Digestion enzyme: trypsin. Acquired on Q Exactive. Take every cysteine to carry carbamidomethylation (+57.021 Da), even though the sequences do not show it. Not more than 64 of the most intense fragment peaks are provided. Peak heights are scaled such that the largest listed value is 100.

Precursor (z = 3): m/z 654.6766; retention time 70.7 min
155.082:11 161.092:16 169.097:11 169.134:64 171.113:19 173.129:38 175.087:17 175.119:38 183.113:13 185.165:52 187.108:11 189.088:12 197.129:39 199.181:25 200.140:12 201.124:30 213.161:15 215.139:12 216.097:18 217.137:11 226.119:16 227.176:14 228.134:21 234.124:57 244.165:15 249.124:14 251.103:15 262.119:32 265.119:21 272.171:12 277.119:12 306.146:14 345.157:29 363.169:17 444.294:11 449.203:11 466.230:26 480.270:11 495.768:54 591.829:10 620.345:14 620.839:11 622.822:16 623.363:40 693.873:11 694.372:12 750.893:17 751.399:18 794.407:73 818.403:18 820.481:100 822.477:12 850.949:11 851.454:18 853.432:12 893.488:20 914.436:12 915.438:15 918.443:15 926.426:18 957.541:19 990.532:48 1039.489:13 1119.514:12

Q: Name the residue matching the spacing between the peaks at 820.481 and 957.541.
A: A residue mass of 137.059, that of histidine (H), matches the observed gap of 137.060.

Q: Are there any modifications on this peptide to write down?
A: None.

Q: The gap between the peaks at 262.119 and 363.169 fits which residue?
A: The gap is 101.050, which matches threonine (T), residue mass 101.048.

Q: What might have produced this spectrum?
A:
1. NFTVNFGPQHPAAHGVLR (99%)

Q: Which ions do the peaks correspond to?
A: y8 at 820.48, a2 at 234.12, y1 at 175.12, b2 at 262.12, b3-H2O at 345.16, y9 at 957.54, y14++ M+1 at 751.40, y16++ M+1 at 851.45, b3 at 363.17, y14++ at 750.89, y12++ at 620.35, y13++ M+1 at 694.37, y13++ at 693.87, y16++ at 850.95, y4 at 444.29, y11++ at 591.83

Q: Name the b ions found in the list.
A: b2 and b3.